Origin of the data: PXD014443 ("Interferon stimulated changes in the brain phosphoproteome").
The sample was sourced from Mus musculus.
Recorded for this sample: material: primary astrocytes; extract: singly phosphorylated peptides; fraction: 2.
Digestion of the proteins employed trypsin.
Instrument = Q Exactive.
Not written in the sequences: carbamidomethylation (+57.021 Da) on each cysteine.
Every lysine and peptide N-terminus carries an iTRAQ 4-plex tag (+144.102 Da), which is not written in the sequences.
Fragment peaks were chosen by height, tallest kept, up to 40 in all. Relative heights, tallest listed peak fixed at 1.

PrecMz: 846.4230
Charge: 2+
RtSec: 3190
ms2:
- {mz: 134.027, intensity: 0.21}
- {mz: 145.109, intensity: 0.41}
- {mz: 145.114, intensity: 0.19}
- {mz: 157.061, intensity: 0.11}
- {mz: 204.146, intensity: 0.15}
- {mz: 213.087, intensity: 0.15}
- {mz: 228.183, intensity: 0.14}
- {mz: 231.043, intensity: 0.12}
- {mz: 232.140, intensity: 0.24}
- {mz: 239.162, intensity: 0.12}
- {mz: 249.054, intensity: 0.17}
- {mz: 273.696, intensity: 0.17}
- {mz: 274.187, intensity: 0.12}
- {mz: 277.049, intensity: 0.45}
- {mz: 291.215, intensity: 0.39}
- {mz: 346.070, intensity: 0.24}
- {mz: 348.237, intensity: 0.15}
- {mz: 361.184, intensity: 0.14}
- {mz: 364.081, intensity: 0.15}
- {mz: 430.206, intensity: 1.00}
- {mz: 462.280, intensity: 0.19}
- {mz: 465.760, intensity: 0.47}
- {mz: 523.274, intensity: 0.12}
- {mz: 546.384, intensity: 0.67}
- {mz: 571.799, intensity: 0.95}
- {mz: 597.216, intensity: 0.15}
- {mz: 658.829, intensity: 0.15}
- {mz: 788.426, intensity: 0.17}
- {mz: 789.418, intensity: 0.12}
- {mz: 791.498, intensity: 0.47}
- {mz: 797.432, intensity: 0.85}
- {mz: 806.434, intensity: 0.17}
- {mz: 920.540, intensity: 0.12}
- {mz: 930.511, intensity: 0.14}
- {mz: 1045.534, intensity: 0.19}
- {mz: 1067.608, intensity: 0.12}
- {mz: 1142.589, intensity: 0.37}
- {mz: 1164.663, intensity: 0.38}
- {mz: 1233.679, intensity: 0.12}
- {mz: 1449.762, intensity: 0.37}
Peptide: SES[Phospho]PFEGKNGK
Posterior probability: 0.99
Precursor mass error: +1.3 ppm
Matched intensity: 44%
Bonds covered: 9 of 10
Precursor neutral mass: 1690.831 Da
Peak annotations:
m/z 145.11: tag ion
m/z 204.15: a1
m/z 232.14: b1
m/z 274.19: y1-NH3
m/z 291.22: y1
m/z 348.24: y2
m/z 361.18: b2
m/z 430.21: b3-H3PO4
m/z 462.28: y3
m/z 791.50: y5
m/z 797.43: p-H3PO4++
m/z 920.54: y6
m/z 1067.61: y7
m/z 1164.66: y8
m/z 1233.68: y9-H3PO4